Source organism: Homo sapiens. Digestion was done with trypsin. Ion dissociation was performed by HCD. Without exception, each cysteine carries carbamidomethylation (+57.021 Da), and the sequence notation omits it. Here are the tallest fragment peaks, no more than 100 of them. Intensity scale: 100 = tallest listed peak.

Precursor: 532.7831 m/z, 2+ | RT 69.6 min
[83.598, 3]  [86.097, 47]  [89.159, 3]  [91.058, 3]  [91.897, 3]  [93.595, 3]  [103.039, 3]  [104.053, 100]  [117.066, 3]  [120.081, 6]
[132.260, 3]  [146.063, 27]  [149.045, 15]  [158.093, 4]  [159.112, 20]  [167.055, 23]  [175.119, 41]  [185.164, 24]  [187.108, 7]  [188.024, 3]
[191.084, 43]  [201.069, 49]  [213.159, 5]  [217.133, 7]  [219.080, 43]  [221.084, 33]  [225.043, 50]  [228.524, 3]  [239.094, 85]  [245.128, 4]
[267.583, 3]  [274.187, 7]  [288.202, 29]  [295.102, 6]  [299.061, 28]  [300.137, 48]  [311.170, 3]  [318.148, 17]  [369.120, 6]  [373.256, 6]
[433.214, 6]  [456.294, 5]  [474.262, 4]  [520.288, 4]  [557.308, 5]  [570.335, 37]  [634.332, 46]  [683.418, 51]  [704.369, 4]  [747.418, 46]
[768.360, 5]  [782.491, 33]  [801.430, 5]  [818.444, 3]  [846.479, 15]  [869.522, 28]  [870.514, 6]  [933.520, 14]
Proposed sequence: MSVLNM(+15.99)VVR, near certain, 99%
Chemical formula: C44H81N13O13S2
Calculated monoisotopic mass: 1063.5518 Da
Precursor error: -0.2 ppm
Explained intensity: 65%
Protein match: Pre-rRNA-processing protein TSR1 homolog (TSR1, Q2NL82)
Position in protein: 591-599
Stretches of unproven order: none
Fragment ions:
  175.119 y1
  274.187 y2
  373.256 y3
  520.288 y4
  634.332 y5
  747.418 y6
  846.479 y7
  933.520 y8
  219.080 b2
  318.148 b3
  158.093 y1-NH3
  456.294 y4-CH4SO
  570.335 y5-CH4SO
  683.418 y6-CH4SO
  782.491 y7-CH4SO
  869.522 y8-CH4SO
  201.069 b2-H2O
  300.137 b3-H2O
  191.084 a2
  159.112 int. SV-CO
  185.164 int. VL-CO
  187.108 int. SV
  213.159 int. VL
  86.097 L/I immonium
  104.053 M immonium